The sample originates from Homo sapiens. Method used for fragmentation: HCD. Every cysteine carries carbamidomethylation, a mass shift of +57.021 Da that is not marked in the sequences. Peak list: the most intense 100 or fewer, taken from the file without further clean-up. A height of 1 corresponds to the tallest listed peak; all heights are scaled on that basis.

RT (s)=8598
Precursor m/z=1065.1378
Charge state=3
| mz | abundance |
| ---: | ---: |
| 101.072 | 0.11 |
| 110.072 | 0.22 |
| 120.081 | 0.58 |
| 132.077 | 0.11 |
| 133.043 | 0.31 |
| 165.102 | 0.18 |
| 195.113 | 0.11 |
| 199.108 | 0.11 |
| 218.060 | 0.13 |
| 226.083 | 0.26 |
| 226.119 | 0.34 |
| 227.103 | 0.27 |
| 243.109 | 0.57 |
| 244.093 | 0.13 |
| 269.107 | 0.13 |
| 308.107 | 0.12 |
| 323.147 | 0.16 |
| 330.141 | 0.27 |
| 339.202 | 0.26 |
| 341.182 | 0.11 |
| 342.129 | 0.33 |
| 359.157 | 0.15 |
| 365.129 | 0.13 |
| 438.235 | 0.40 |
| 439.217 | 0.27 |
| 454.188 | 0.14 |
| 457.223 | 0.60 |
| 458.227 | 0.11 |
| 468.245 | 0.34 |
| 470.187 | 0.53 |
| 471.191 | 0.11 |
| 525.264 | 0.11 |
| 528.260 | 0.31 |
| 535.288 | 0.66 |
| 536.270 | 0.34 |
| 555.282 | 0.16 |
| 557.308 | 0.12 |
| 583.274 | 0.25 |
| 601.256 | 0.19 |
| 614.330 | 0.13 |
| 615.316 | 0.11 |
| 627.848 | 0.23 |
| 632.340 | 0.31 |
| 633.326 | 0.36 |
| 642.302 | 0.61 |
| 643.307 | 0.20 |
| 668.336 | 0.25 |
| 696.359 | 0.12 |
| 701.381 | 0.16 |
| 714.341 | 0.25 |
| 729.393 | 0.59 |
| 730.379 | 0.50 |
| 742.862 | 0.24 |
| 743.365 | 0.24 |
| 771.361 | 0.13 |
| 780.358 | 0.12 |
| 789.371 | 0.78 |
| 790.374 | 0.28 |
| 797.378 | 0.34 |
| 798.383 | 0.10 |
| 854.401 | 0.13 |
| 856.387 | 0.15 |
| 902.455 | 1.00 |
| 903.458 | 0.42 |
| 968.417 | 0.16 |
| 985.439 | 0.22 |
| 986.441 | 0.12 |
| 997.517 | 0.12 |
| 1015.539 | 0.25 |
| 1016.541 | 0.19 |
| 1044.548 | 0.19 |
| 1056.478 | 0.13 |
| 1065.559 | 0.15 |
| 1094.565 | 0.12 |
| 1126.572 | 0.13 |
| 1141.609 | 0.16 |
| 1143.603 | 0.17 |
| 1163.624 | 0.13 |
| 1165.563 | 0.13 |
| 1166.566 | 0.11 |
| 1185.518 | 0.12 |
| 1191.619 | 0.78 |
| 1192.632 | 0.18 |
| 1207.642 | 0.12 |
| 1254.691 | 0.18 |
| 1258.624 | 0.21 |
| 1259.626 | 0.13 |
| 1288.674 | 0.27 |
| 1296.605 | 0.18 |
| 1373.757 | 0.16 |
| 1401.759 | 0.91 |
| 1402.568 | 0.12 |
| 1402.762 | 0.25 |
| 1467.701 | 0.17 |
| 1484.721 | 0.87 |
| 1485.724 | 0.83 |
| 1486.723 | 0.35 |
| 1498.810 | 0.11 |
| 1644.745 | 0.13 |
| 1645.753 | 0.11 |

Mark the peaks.
457.223 -> y4 | 528.260 -> y5 | 642.302 -> y6 | 789.371 -> y7 | 902.455 -> y8 | 1015.539 -> y9 | 1143.603 -> y10 | 1258.624 -> y11 | 1484.721 -> y13 | 742.862 -> y13(2+) | 1644.745 -> y14 | 243.109 -> b2 | 330.141 -> b3 | 668.336 -> b6 | 797.378 -> b7 | 854.401 -> b8 | 985.439 -> b9 | 1056.478 -> b10 | 1185.518 -> b11 | 1402.568 -> b13 | 1126.572 -> y10-NH3 | 1467.701 -> y13-NH3 | 226.083 -> b2-NH3 | 780.358 -> b7-NH3 | 968.417 -> b9-NH3 | 323.147 -> int(NAH) | 339.202 -> int(PQL) | 342.129 -> int(PED) | 365.129 -> int(GCF) | 454.188 -> int(NAHM) | 468.245 -> int(PQLE) | 470.187 -> int(PEDQ) | 525.264 -> int(PQLEG) | 583.274 -> int(PEDQI) | 696.359 -> int(PEDQIL) | 101.072 -> Q immonium | 110.072 -> H immonium | 120.081 -> F immonium | 133.043 -> C(cam) immonium | 458.227 -> y4+i | 471.191 -> int(PEDQ)+i | 643.307 -> y6+i | 743.365 -> y13(2+)+i | 790.374 -> y7+i | 798.383 -> b7+i | 903.458 -> y8+i | 986.441 -> b9+i | 1016.541 -> y9+i | 1259.626 -> y11+i | 1485.724 -> y13+i | 1486.723 -> y13+2i | 1645.753 -> y14+i

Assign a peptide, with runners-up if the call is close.
NQSPQLEGMAEGCFCPEDQILFNAHMGI, probability 99%

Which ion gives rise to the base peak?
That's y8 at m/z 902.455, in other words the last 8 residues (LFNAHMGI), charge 1+.

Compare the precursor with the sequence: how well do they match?
The calculated value is m/z 1065.1330, and the resulting error is +4.5 ppm.

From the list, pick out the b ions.
b2, b3, b6, b7, b8, b9, b10, b11 and b13.